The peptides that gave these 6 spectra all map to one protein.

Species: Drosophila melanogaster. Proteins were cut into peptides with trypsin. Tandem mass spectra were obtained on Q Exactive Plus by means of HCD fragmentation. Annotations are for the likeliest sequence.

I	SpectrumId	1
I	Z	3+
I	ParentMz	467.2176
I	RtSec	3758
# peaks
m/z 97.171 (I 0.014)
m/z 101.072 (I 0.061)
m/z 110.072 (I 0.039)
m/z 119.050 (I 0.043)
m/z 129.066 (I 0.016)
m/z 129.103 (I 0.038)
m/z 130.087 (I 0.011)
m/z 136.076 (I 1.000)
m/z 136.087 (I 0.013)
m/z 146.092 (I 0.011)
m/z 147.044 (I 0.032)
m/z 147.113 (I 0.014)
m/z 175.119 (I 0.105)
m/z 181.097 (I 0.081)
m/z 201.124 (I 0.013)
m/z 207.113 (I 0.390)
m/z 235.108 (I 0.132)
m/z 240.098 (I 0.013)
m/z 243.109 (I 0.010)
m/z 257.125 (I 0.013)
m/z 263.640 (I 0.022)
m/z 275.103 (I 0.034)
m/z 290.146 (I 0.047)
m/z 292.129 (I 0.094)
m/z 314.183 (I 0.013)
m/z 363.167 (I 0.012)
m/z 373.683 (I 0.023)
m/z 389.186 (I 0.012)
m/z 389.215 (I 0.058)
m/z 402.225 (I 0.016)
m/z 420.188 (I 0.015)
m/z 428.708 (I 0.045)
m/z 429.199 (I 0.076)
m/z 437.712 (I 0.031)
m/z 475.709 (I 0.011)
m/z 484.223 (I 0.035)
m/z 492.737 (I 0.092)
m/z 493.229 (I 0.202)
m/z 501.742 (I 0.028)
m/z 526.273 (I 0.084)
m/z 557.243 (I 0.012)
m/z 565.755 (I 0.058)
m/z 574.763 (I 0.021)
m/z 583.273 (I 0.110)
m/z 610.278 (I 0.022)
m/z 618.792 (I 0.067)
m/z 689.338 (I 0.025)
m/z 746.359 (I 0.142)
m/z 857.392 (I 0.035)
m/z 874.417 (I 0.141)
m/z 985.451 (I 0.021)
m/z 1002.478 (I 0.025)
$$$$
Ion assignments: y(1) +R (175.119) | y(2) +D (290.146) | y(3) +V (389.215) | y(4) +H (526.273) | y(4)^2 (263.640) | y(5) +Y (689.338) | y(6) +G (746.359) | y(6)^2 (373.683) | y(7) +Q (874.417) | y(7)^2 (437.712) | y(8) +Q (1002.478) | y(8)^2 (501.742) | y(9)^2 +Y (583.273) | y(9)^3 (389.186) | y(10)^2 +A (618.792) | b(2) +YA (235.108) | y(7)-NH3 (857.392) | y(7)-H2O^2 (428.708) | y(7)-NH3^2 (429.199) | y(8)-NH3 (985.451) | y(8)-H2O^2 (492.737) | y(8)-NH3^2 (493.229) | y(9)-NH3^2 (574.763) | y(10)-NH3^2 (610.278) | a(2) (207.113) | int. QQ (257.125) | int. YQ (292.129) | int. AYQ (363.167) | int. YQQ (420.188) | immonium Q (101.072) | immonium H (110.072) | immonium Y (136.076)
Candidate sequences:
- YAYQQGYHVDR, 99%

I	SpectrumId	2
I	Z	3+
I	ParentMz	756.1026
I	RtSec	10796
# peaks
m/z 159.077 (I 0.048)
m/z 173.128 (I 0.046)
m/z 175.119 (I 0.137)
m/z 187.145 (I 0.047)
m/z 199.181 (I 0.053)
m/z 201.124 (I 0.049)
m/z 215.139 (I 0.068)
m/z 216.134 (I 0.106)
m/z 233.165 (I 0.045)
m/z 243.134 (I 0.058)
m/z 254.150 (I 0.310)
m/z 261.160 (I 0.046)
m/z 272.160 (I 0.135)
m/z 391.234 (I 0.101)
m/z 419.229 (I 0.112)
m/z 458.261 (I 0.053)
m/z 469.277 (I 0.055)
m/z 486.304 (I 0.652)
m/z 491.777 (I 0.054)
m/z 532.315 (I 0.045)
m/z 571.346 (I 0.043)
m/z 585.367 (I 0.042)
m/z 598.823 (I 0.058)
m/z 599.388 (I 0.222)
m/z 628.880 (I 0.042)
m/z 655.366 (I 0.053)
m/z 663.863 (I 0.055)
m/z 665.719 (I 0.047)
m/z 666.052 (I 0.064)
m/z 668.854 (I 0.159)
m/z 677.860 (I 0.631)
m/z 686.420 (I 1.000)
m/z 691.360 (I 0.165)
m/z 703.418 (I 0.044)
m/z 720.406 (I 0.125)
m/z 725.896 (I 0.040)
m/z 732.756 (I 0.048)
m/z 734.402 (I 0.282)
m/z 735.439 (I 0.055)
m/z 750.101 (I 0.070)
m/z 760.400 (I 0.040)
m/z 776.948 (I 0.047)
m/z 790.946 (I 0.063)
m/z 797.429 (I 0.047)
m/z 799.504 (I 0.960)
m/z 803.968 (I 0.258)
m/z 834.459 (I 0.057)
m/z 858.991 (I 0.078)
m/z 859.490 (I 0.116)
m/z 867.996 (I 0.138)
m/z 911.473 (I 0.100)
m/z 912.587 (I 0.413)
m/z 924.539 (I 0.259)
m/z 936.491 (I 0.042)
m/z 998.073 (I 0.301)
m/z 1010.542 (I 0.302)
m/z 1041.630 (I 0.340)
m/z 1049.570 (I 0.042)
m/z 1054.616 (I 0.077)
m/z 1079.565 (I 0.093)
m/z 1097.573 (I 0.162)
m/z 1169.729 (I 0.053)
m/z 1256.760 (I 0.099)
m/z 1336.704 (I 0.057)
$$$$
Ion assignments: y(1) +R (175.119) | y(4) +PTL (486.304) | y(5) +L (599.388) | y(6) +S (686.420) | y(7) +I (799.504) | y(8) +I (912.587) | y(9) +E (1041.630) | y(10) +K (1169.729) | y(10)^2 (585.367) | y(11) +S (1256.760) | y(11)^2 (628.880) | y(13)^2 +NV (735.439) | y(14)^2 +H (803.968) | y(15)^2 +Q (867.996) | y(16)^2 +L (924.539) | y(17)^2 +F (998.073) | y(17)^3 (665.719) | y(18)^2 +L (1054.616) | y(18)^3 (703.418) | b(2) +AS (159.077) | b(3) +L (272.160) | b(4) +F (419.229) | b(5) +L (532.315) | b(7) +QH (797.429) | b(8) +N (911.473) | b(9) +V (1010.542) | b(10) +S (1097.573) | b(12)^2 +KE (677.860) | b(13)^2 +I (734.402) | b(14)^2 +I (790.946) | b(15)^2 +S (834.459) | y(4)-NH3 (469.277) | y(15)-H2O^2 (858.991) | y(15)-NH3^2 (859.490) | b(3)-H2O (254.150) | b(10)-H2O (1079.565) | b(12)-H2O (1336.704) | b(12)-H2O^2 (668.854) | a(4) (391.234) | precursor-H2O^3 (750.101) | int. SL-CO (173.128) | int. TL-CO (187.145) | int. SL (201.124) | int. TL (215.139) | int. SK (216.134) | int. LF-CO (233.165) | int. EI (243.134) | int. LF (261.160) | int. SKEI (458.261) | y(17)^3+i (666.052)
Candidate sequences:
- ASLFLQHNVSKEIISLPTLR, 99%

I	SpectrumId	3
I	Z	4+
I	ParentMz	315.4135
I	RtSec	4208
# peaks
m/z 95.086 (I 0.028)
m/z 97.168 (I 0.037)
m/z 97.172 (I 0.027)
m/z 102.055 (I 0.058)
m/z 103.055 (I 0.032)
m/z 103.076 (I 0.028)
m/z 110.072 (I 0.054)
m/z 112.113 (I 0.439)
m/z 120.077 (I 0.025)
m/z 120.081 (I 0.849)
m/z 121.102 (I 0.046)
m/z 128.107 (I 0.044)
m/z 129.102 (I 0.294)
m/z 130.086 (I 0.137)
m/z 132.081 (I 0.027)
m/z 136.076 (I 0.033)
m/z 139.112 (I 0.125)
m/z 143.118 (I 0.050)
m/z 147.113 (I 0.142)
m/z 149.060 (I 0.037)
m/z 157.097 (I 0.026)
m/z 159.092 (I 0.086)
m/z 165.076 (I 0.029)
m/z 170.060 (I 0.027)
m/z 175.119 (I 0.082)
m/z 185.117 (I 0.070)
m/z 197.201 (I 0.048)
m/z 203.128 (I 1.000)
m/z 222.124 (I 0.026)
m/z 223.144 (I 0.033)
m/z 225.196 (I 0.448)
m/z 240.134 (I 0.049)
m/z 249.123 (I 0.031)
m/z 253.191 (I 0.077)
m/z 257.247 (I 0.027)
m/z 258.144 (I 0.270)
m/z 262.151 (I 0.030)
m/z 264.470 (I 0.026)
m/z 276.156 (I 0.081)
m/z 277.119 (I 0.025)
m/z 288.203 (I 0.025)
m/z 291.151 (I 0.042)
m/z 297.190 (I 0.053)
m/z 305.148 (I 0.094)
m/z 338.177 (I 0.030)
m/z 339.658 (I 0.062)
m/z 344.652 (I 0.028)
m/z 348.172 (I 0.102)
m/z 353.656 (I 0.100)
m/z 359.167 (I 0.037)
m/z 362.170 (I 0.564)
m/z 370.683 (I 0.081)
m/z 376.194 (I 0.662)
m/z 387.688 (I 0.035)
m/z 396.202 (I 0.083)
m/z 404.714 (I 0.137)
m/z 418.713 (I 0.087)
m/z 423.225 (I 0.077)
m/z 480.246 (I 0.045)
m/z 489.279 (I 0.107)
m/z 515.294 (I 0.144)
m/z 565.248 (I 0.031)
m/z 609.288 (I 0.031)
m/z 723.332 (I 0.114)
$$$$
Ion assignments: y(1) +K (147.113) | y(2) +E (276.156) | y(3) +F (423.225) | b(3) +WRH (480.246) | b(4) +E (609.288) | b(4)^2 (305.148) | b(5) +N (723.332) | b(5)^2 (362.170) | b(6)^2 +I (418.713) | y(1)-H2O (129.102) | y(1)-NH3 (130.086) | y(2)-H2O (258.144) | b(5)-NH3^2 (353.656) | immonium E (102.055) | immonium H (110.072) | immonium F (120.081) | immonium W (159.092)
Candidate sequences:
- WRHENIFEK, 99%

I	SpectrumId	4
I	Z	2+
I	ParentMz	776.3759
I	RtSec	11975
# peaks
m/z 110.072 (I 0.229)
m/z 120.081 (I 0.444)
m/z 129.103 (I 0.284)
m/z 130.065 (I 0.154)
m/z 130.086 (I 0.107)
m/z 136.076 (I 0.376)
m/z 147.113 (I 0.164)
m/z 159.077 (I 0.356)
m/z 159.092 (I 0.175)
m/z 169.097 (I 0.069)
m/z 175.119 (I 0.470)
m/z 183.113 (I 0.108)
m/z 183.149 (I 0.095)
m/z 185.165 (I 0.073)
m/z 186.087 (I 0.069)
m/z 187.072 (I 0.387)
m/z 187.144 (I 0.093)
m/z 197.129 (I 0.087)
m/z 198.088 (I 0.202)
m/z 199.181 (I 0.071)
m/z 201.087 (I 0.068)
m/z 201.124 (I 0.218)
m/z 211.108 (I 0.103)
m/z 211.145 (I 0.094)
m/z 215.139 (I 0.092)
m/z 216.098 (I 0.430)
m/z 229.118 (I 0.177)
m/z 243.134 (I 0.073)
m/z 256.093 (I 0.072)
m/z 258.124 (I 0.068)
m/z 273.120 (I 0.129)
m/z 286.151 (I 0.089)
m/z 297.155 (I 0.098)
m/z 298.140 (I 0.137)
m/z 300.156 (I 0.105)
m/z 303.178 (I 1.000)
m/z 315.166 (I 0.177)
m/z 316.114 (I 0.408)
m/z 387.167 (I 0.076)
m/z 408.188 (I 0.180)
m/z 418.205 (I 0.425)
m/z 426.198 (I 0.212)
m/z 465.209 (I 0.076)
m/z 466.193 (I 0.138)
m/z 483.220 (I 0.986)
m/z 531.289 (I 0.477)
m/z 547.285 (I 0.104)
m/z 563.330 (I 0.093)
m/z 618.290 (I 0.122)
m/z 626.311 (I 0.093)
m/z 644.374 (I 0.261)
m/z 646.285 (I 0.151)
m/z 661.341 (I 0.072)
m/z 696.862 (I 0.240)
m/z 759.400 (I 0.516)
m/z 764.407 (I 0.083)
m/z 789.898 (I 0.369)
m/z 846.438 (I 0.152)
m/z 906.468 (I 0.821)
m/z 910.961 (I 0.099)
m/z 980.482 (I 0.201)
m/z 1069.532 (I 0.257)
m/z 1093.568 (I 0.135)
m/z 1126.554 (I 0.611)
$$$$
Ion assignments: y(1) +R (175.119) | y(2) +Q (303.178) | y(3) +D (418.205) | y(4) +L (531.289) | y(5) +I (644.374) | y(6) +D (759.400) | y(7) +F (906.468) | y(8) +Y (1069.532) | y(9) +G (1126.554) | b(2) +(pyro)-QV (211.108) | b(3) +S (298.140) | b(4) +Q (426.198) | b(5) +G (483.220) | b(6) +Y (646.285) | y(2)-NH3 (286.151) | b(4)-H2O (408.188) | b(5)-H2O (465.209) | b(5)-NH3 (466.193) | a(2) (183.113) | a(6) (618.290) | int. QG (186.087) | int. SQ-H2O (198.088) | int. DI-CO (201.124) | int. SQ (216.098) | int. DI (229.118) | int. SQG (273.120) | int. VSQ-H2O (297.155) | int. VSQ (315.166) | immonium F (120.081) | immonium Y (136.076)
Candidate sequences:
- (pyro)-QVSQGYFDILDQR, 99%

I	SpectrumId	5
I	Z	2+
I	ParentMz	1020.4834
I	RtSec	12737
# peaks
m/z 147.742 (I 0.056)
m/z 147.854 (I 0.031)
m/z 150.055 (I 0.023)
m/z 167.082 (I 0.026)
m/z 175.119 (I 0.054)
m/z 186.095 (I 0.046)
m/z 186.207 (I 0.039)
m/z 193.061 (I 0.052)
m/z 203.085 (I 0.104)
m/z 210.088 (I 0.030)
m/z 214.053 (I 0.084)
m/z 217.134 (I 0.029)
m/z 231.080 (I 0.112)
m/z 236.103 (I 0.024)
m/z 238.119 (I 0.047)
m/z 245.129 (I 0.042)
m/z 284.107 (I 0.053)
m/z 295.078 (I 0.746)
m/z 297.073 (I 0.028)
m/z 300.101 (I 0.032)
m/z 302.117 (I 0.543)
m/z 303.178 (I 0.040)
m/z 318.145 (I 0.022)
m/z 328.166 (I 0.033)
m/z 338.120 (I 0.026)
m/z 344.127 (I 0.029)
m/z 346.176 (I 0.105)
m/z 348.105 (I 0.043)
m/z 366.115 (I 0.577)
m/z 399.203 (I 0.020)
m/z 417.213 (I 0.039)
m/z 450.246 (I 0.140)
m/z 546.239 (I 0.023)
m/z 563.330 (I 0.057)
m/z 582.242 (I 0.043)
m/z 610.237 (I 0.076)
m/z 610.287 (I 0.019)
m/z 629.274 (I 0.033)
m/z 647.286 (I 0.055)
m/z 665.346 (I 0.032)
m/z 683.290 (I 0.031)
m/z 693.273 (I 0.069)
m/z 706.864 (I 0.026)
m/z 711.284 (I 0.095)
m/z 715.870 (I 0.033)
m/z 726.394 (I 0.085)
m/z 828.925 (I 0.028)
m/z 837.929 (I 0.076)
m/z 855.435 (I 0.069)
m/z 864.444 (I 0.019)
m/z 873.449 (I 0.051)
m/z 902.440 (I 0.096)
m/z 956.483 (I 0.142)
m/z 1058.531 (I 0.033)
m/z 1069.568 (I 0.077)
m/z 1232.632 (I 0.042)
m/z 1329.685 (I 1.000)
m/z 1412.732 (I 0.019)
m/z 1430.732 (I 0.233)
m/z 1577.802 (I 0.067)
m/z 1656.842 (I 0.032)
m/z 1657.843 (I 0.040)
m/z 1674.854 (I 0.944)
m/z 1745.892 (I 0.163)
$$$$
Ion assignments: y(1) +R (175.119) | y(2) +Q (303.178) | y(3) +F (450.246) | y(4) +I (563.330) | y(5) +Y (726.394) | y(6) +E (855.435) | y(7) +T (956.483) | y(8) +L (1069.568) | y(9) +Y (1232.632) | y(10) +P (1329.685) | y(10)^2 (665.346) | y(11) +T (1430.732) | y(11)^2 (715.870) | y(12) +F (1577.802) | y(13) +P (1674.854) | y(13)^2 (837.929) | y(14) +A (1745.892) | y(14)^2 (873.449) | b(2) +M(ox)M(ox) (295.078) | b(3) +A (366.115) | b(5) +PF (610.237) | b(6) +T (711.284) | y(11)-H2O (1412.732) | y(11)-H2O^2 (706.864) | y(13)-H2O (1656.842) | y(13)-H2O^2 (828.925) | y(14)-H2O^2 (864.444) | b(2)-CH4SO (231.080) | b(3)-CH4SO (302.117) | b(3)-H2O (348.105) | b(5)-CH4SO (546.239) | b(6)-CH4SO (647.286) | b(6)-H2O (693.273) | a(3) (338.120) | a(5) (582.242) | a(6) (683.290) | int. PF-CO (217.134) | int. PF (245.129) | int. PFT-H2O (328.166) | int. PFT (346.176) | int. APFT (417.213) | y(13)-H2O+i (1657.843)
Candidate sequences:
- M(ox)M(ox)APFTPYLTEYIFQR, 99%

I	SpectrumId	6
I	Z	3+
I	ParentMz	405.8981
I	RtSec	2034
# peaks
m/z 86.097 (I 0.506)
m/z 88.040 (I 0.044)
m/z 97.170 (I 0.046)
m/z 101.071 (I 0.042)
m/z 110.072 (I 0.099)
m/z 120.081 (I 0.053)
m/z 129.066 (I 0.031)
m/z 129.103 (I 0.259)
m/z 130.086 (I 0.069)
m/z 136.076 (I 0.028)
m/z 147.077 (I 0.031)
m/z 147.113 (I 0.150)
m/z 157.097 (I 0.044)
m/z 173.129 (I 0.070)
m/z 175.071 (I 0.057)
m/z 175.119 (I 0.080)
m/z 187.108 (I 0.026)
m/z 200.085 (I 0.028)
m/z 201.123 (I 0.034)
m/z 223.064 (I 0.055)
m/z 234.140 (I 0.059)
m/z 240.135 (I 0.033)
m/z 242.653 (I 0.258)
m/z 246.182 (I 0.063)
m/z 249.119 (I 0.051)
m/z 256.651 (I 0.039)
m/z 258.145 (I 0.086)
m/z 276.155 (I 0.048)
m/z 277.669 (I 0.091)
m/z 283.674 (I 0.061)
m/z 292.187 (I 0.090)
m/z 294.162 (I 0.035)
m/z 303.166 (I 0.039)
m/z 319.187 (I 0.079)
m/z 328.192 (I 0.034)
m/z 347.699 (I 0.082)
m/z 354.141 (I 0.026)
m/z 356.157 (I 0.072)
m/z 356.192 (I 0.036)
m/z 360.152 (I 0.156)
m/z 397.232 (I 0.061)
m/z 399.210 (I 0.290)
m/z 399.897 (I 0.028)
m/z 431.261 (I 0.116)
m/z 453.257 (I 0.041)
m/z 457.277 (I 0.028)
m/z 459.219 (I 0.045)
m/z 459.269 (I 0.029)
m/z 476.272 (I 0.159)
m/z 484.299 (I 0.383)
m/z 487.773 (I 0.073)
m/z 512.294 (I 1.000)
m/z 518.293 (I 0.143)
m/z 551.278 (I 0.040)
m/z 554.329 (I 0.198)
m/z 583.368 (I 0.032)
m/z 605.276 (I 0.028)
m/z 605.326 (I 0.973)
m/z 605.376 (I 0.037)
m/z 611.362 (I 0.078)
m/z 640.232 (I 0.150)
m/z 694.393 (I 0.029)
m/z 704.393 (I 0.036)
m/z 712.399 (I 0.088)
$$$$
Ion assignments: y(1) +K (147.113) | y(2) +V (246.182) | y(4) +GQ (431.261) | y(5) +S (518.293) | y(6) +S (605.326) | y(6)^2 (303.166) | y(7) +V (704.393) | b(4) (399.210) | b(5) +L (512.294) | b(5)^2 (256.651) | b(6) +V (611.362) | y(1)-H2O (129.103) | y(1)-NH3 (130.086) | y(6)-H2O^2 (294.162) | a(5) (484.299) | a(6) (583.368) | precursor-H2O^3 (399.897) | int. SS-CO (147.077) | int. SS (175.071) | int. VS (187.108) | int. SSGQ (360.152) | immonium L/I (86.097) | immonium Q (101.071)
Candidate sequences:
- ARGNLVSSGQVK, 99%
Another precursor seems to contribute: VGTPVNPK [z=2] - b(2) (157.097) | b(3) (258.145) | y(4) (457.277) | y(5) (554.329) | y(7) (712.399)

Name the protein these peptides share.
Isoleucine--tRNA ligase, cytoplasmic (IleRS, Q8MSW0).

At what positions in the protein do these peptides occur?
WRHENIFEK (30-38), YAYQQGYHVDR (79-89), ARGNLVSSGQVK (392-403), MMAPFTPYLTEYIFQR (784-799), QVSQGYFDILDQR (941-953), ASLFLQHNVSKEIISLPTLR (1125-1144).

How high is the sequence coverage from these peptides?
They account for 81 of the protein's 1229 residues (7%).